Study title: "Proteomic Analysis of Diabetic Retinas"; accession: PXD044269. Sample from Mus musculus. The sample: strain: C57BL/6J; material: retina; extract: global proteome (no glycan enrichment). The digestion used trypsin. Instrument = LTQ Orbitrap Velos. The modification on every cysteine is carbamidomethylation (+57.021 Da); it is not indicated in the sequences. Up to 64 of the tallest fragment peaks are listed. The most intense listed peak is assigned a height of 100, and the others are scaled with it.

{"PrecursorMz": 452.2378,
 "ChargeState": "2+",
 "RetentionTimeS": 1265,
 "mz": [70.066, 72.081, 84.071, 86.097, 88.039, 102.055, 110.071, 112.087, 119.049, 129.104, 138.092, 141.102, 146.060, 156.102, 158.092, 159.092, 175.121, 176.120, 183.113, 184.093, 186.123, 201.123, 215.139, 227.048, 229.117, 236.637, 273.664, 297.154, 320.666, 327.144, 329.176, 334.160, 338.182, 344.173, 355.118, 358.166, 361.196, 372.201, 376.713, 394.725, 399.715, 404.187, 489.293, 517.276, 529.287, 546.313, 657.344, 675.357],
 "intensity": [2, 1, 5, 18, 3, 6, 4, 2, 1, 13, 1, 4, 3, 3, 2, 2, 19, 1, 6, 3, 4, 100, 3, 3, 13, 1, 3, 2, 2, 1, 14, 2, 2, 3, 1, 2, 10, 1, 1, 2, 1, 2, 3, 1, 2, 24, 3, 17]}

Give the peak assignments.
175.121: y1
361.196: y2
489.293: y3
546.313: y4
273.664: y4²⁺
675.357: y5
338.182: y5²⁺
394.725: y6²⁺
229.117: b2
358.166: b3
158.092: y1-NH3
344.173: y2-NH3
529.287: y4-NH3
657.344: y5-H2O
329.176: y5-H2O²⁺
88.039: a1
201.123: a2
186.123: internal GK
372.201: internal GKW
86.097: Imm-L/I
102.055: Imm-E
112.087: Imm-R-NH3
159.092: Imm-W

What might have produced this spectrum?
DLEGKWR
Chance of being right: 99%
Competing matches: none close

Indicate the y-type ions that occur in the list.
y1, y2, y3, y4, y5 and y6.

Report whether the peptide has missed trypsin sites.
1 left uncut: after K5.

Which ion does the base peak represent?
The signal at m/z 201.123 corresponds to a2, namely the first 2 residues (DL), charge 1+, minus CO.

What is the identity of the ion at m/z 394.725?
The peak at m/z 394.725 is the ion y6²⁺, which here means the last 6 residues (LEGKWR), charge 2+.